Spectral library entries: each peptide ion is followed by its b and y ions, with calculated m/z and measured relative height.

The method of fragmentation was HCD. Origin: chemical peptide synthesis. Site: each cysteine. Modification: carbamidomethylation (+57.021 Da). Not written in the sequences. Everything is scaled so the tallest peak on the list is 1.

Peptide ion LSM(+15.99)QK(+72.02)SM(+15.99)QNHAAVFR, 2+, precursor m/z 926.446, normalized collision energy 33
-----
175.119;0.70 [y1]
201.123;0.16 [b2]
322.187;0.96 [y2]
348.159;0.11 [b3]
421.256;0.60 [y3]
476.217;0.24 [b4]
492.293;1.00 [y4]
563.330;0.83 [y5]
688.841;0.12 [y11^2]
700.389;0.69 [y6]
814.432;0.58 [y7]
826.388;0.11 [y13^2]
942.490;0.67 [y8]
1089.526;0.18 [y9]
1176.558;0.66 [y10]
1376.674;0.29 [y11]
-----

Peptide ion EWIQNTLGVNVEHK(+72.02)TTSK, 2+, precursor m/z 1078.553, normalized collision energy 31
-----
147.113;0.44 [y1]
234.145;0.25 [y2]
316.129;1.00 [b2]
335.193;0.43 [y3]
429.213;0.27 [b3]
436.240;0.23 [y4]
557.272;0.38 [b4]
558.288;0.06 [y9^2]
636.333;0.43 [y11^2]
772.362;0.18 [b6]
773.415;0.43 [y6]
800.420;0.99 [y14^2]
864.450;0.23 [y15^2]
885.446;0.18 [b7]
902.458;0.03 [y7]
920.992;0.43 [y16^2]
1001.526;0.37 [y8]
1005.500;0.07 [b17^2]
1014.031;0.09 [y17^2]
1041.536;0.11 [b9]
1115.569;0.53 [y9]
1214.638;0.23 [y10]
1254.648;0.08 [b11]
1271.659;0.66 [y11]
1384.743;0.24 [y12]
1485.791;0.34 [y13]
1520.749;0.16 [b13]
1599.834;0.29 [y14]
1720.865;0.07 [b14]
-----

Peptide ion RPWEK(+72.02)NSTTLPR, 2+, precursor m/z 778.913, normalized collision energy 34
-----
175.119;0.33 [y1]
254.161;0.13 [b2]
272.172;0.41 [y2]
385.256;0.10 [y3]
440.240;0.03 [b3]
442.225;0.06 [b6^2]
485.741;0.08 [b7^2]
486.303;0.07 [y4]
536.265;0.02 [b8^2]
569.283;0.29 [b4]
586.788;0.03 [b9^2]
587.351;0.05 [y5]
652.336;0.03 [y10^2]
674.383;0.09 [y6]
691.857;0.01 [b11^2]
700.862;0.16 [y11^2]
769.399;0.10 [b5]
788.426;0.12 [y7]
883.442;0.12 [b6]
970.474;0.10 [b7]
988.542;0.40 [y8]
1071.522;0.11 [b8]
1117.585;0.21 [y9]
1172.569;0.42 [b9]
1285.654;0.65 [b10]
1303.664;0.27 [y10]
1382.706;0.13 [b11]
1400.717;1.00 [y11]
-----

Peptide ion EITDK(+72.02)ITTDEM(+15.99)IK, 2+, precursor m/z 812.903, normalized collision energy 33
-----
147.113;0.55 [y1]
243.134;0.48 [b2]
260.197;0.24 [y2]
407.232;0.09 [y3]
536.275;0.24 [y4]
641.316;0.13 [y10^2]
659.325;0.10 [b5]
752.349;0.34 [y6]
853.397;1.00 [y7]
966.481;0.40 [y8]
-----

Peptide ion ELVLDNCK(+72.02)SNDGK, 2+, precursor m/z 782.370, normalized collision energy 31
-----
147.113;0.63 [y1]
204.134;0.25 [y2]
243.134;0.52 [b2]
319.161;0.08 [y3]
342.202;0.22 [b3]
440.695;0.11 [y7^2]
520.236;0.14 [y5]
570.313;0.09 [b5]
717.848;0.39 [y12^2]
720.352;0.03 [y6]
1434.689;1.00 [y12]
-----

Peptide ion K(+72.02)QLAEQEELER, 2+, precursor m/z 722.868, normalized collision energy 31
-----
175.119;1.00 [y1]
329.182;0.87 [b2]
402.198;0.11 [y6^2]
417.246;0.13 [y3]
442.266;0.37 [b3]
513.303;0.01 [b4]
514.748;0.03 [b8^2]
571.290;0.03 [b9^2]
635.812;0.21 [b10^2]
642.346;0.09 [b5]
675.331;0.21 [y5]
770.404;0.03 [b6]
803.389;0.18 [y6]
899.447;0.04 [b7]
932.432;0.32 [y7]
1003.469;0.63 [y8]
1028.490;0.09 [b8]
1116.553;0.78 [y9]
1244.612;0.13 [y10]
-----

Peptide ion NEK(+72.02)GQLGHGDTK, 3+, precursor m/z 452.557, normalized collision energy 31
-----
147.113;0.30 [y1]
182.097;0.01 [y3^2]
244.093;0.24 [b2]
248.160;1.00 [y2]
279.138;0.06 [y5^2]
307.648;0.06 [y6^2]
315.148;0.02 [b5^2]
363.187;0.05 [y3]
364.190;0.10 [y7^2]
420.209;0.19 [y4]
428.220;0.03 [y8^2]
444.209;0.35 [b3]
456.730;0.34 [y9^2]
468.730;0.01 [b8^2]
497.241;0.04 [b9^2]
501.230;0.01 [b4]
554.755;0.02 [b10^2]
556.788;0.25 [y10^2]
557.268;0.25 [y5]
614.289;0.29 [y6]
621.310;0.03 [y11^2]
629.289;0.02 [b5]
727.373;0.24 [y7]
742.373;0.01 [b6]
855.432;0.02 [y8]
912.453;0.11 [y9]
-----